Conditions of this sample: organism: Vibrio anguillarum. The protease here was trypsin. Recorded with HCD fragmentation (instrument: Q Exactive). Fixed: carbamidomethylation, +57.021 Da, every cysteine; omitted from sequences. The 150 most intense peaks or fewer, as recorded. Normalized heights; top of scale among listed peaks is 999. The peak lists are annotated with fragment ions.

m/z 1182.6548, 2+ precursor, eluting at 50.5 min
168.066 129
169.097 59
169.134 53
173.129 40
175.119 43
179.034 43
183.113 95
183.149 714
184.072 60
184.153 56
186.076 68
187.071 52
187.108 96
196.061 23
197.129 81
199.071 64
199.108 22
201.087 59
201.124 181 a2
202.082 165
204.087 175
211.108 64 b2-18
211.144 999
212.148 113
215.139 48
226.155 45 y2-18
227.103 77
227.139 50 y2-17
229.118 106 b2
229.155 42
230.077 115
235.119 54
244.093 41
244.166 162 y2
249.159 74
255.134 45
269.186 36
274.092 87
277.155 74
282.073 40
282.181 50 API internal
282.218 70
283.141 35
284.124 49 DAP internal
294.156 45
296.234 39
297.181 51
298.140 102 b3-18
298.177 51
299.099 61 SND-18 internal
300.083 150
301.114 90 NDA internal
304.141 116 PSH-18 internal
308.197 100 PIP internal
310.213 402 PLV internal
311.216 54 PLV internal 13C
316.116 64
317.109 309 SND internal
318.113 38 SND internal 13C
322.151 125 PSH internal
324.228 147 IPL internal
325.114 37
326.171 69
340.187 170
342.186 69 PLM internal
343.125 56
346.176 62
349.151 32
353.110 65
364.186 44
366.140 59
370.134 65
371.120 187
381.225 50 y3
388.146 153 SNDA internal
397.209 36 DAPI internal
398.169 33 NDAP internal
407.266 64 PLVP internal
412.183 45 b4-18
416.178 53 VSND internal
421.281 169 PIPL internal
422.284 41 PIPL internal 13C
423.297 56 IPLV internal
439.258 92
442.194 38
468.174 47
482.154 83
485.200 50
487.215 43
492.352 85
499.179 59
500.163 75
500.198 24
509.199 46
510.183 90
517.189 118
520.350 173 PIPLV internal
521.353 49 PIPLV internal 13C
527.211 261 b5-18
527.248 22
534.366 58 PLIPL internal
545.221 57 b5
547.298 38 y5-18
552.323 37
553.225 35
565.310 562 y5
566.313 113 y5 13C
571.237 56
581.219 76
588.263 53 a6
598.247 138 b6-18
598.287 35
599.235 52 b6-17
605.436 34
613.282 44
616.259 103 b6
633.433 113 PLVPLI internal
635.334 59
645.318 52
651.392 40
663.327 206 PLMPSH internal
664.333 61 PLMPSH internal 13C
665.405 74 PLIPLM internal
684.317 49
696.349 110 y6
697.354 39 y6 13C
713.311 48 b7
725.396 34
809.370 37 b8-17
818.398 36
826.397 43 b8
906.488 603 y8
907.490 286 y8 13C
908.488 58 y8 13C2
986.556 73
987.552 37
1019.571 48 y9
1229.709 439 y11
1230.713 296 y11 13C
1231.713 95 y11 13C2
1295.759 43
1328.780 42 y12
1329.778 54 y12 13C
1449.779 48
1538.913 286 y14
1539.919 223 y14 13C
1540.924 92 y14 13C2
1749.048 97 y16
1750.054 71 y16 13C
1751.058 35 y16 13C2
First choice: EVSNDAPIPLVPLIPLMPSHPK
How sure: secure
Mods: none; Molecular formula: C109H178N26O30S; Calculated mass: 2363.2923 Da; Mass error: +1.2 ppm; Matched intensity: 54%; Cleavages seen: 13 of 21; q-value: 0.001; Precursor neutral mass: 2363.295 Da; Termini: one end was not made by the enzyme; Stretches of unproven order: E1-V2, S3-D5, P9-L10, P12-L13, P15-L16, P18-S19, P21-K22